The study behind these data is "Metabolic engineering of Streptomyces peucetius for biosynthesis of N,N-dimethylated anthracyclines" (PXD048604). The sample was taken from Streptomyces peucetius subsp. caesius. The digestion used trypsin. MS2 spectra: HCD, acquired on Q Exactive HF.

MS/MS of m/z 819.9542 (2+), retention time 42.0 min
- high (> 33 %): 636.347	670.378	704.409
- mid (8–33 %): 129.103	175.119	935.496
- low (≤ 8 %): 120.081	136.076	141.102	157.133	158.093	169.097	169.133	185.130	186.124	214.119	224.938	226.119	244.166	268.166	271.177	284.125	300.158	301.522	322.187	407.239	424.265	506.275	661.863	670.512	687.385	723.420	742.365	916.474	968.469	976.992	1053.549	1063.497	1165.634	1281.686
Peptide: LADPAVRPDPYGVLR
Confidence: fairly confident, 90%
Modifications: none
Formula: C74H119N21O21
Calculated monoisotopic mass: 1637.8889 Da
Mass error: +3.0 ppm
Intensity explained: 80%
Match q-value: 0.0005
Protein match: Putative cytochrome P450 (cyp0831, Q70AR7)
Precursor neutral mass: 1637.894 Da
Peak identities: 175.119 [y1], 704.409 [y6], 916.474 [y8], 670.378 [y12(2+)], 185.130 [b2], 300.158 [b3], 723.420 [b7], 935.496 [b9], 158.093 [y1-17], 271.177 [y2-17], 687.385 [y6-17], 661.863 [y12-17(2+)], 157.133 [a2], 141.102 [int PA-28], 169.097 [int PA], 268.166 [int PAV], 284.125 [int ADP], 424.265 [int PAVR], 636.347 [int PAVRPD], 136.076 [immonium Y]